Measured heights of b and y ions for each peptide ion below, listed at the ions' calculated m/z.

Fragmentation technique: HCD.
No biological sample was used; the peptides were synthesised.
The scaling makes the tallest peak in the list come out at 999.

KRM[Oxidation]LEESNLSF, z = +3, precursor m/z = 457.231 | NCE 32
[166.086,999] y1
[253.118,230] y2
[337.686,20] b5 2+
[402.208,60] b6 2+
[432.239,20] b3
[445.724,130] b7 2+
[502.745,470] b8 2+
[559.287,60] b9 2+
[602.803,20] b10 2+
[674.365,60] b5
[803.408,50] b6
[890.440,60] b7
[1004.483,120] b8

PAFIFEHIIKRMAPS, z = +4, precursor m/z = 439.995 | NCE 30
[106.050,30] y1
[169.097,869] b2
[203.103,709] y2
[274.140,50] y3
[316.166,619] b3
[351.539,60] y9 3+
[401.734,70] y7 2+
[421.713,310] b7 2+
[429.250,340] b4
[443.576,30] y11 3+
[451.599,60] b11 3+
[458.276,120] y8 2+
[478.255,70] b8 2+
[481.271,100] y12 3+
[495.280,130] b12 3+
[518.959,949] b13 3+
[526.805,639] y9 2+
[530.294,80] y13 3+
[553.973,30] y14 3+
[561.281,110] y5
[576.318,130] b5
[591.327,290] y10 2+
[598.845,80] b10 2+
[664.861,999] y11 2+
[689.376,180] y6
[705.361,100] b6
[721.403,689] y12 2+
[794.937,90] y13 2+
[802.460,370] y7
[842.420,50] b7
[915.544,190] y8
[1052.603,50] y9

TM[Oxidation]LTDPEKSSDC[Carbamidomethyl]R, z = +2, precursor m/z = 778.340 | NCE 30
[249.090,420] b2
[335.150,739] y2
[362.174,110] b3
[489.719,90] y8 2+
[578.249,210] b5
[624.241,70] y5
[654.298,220] y11 2+
[752.336,80] y6
[978.431,999] y8
[1093.458,230] y9
[1194.505,210] y10
[1221.530,250] b11
[1307.590,180] y11

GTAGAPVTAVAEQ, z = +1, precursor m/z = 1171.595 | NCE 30
[147.076,152] y1
[230.114,119] b3
[276.119,102] y2
[287.135,85] b4
[347.156,169] y3
[358.172,254] b5
[455.225,220] b6
[554.293,830] b7
[618.309,305] y6
[655.341,474] b8
[726.378,999] b9
[814.430,220] y8
[825.446,762] b10
[896.484,305] b11
[1025.526,186] b12

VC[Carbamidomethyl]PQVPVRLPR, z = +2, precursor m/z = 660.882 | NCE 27
[175.119,100] y1
[260.106,230] b2
[272.172,90] y2
[369.243,40] y6 2+
[385.256,40] y3
[418.777,20] y7 2+
[485.218,80] b4
[531.333,999] y9 2+
[584.286,80] b5
[611.348,220] y10 2+
[737.478,210] y6
[836.547,20] y7
[936.508,20] b8
[964.605,20] y8
[1049.592,40] b9
[1061.658,200] y9
[1146.645,50] b10

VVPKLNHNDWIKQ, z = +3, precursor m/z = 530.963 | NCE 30
[147.076,310] y1
[199.144,270] b2
[275.171,290] y2
[388.255,40] y3
[470.735,10] y7 2+
[509.277,20] b9 2+
[527.757,10] y8 2+
[574.335,60] y4
[584.299,80] y9 2+
[602.317,10] b10 2+
[648.346,100] y10 2+
[689.362,60] y5
[696.873,999] y11 2+
[746.407,20] y12 2+
[803.405,40] y6
[940.464,20] y7
[1054.506,20] y8
[1167.591,30] y9

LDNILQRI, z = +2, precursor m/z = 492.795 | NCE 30
[229.118,300] b2
[288.203,110] y2
[343.161,450] b3
[416.262,400] y3
[427.248,20] b7 2+
[456.245,70] b4
[529.346,999] y4
[642.430,200] y5
[756.473,490] y6
[853.489,20] b7
[871.500,350] y7

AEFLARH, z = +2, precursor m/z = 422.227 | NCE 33
[156.077,999] y1
[201.087,529] b2
[248.653,30] y4 2+
[312.178,70] y2
[322.187,120] y5 2+
[348.155,90] b3
[383.215,669] y3
[496.299,649] y4
[643.367,829] y5
[688.378,50] b6
[772.410,100] y6

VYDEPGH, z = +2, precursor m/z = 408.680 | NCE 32
[156.077,559] y1
[213.098,210] y2
[263.139,30] b2
[310.151,999] y3
[378.166,10] b3
[439.194,50] y4
[554.221,170] y5
[717.284,120] y6

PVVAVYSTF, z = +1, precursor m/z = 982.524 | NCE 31
[197.128,320] b2
[267.134,40] y2
[296.197,490] b3
[354.166,30] y3
[367.234,999] b4
[466.302,390] b5
[517.229,20] y4
[629.366,120] b6
[716.398,20] b7

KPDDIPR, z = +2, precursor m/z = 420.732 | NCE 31
[175.119,60] y1
[226.155,80] b2
[272.172,100] y2
[341.182,20] b3
[356.685,270] y6 2+
[385.256,310] y3
[456.209,20] b4
[500.283,290] y4
[569.293,20] b5
[615.310,310] y5
[712.362,999] y6

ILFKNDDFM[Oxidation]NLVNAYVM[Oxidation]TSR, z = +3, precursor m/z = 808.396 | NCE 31
[175.119,60] y1
[227.175,420] b2
[262.151,40] y2
[363.199,90] y3
[374.244,60] b3
[386.687,40] y6 2+
[479.227,10] y8 2+
[497.256,20] b8 2+
[502.339,20] b4
[510.234,170] y4
[570.773,250] b9 2+
[609.302,250] y5
[616.382,20] b5
[627.795,350] b10 2+
[684.337,270] b11 2+
[731.409,50] b6
[772.366,420] y6
[790.893,10] b13 2+
[826.411,70] b14 2+
[843.403,280] y7
[846.436,140] b7
[904.403,20] y15 2+
[957.446,999] y8
[993.504,300] b8
[1056.514,509] y9
[1099.006,40] y18 2+
[1140.539,80] b9
[1169.598,40] y10
[1254.582,150] b10
[1283.641,20] y11
[1367.666,40] b11